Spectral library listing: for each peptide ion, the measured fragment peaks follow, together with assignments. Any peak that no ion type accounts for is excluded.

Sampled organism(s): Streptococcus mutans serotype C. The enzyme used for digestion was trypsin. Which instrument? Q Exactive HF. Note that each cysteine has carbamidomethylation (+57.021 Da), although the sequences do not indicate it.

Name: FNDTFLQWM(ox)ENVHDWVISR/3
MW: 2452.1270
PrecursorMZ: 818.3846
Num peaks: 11
175.119 263 y1
230.076 279 internal ND
249.123 233 internal TF
262.118 535 b2
262.146 206 y2
375.233 326 y3
377.145 196 b3
660.378 854 y5
775.411 611 y6
794.372 262 y12^2
912.457 999 y7
ID confidence: 99%